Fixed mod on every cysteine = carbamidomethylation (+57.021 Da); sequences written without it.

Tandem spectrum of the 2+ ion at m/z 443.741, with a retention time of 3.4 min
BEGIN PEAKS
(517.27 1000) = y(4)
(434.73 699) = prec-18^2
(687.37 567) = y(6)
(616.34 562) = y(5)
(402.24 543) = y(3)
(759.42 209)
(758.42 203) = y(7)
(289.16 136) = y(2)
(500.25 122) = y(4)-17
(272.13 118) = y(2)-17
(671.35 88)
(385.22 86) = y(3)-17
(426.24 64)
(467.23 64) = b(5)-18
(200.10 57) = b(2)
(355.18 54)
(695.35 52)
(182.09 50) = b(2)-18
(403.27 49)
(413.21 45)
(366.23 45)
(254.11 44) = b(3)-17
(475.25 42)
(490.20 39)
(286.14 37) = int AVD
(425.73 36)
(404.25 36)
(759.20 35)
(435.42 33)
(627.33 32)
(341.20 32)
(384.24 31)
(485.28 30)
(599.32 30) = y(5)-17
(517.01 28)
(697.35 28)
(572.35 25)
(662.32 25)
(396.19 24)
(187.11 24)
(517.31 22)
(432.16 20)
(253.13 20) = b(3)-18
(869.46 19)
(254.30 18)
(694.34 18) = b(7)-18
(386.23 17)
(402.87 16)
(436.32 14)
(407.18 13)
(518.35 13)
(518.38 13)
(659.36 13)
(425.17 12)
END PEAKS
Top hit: QAAVDINR
Confidence: 99%
Modified residues: none
Explained intensity: 77%
Protein match: Beta-xylanase (Cthe_0912, A3DDW7)
Species: Acetivibrio thermocellus
Neutral mass: 885.467 Da
Order not fixed by the main ion series: N7-R8

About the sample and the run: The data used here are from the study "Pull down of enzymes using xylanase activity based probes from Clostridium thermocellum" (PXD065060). organism=Acetivibrio thermocellus DSM 2360. Experimental condition: strain: DSM 2360; material: secretome; medium: MTC medium with cellobiose. Enzyme: trypsin. Instrument used: timsTOF HT.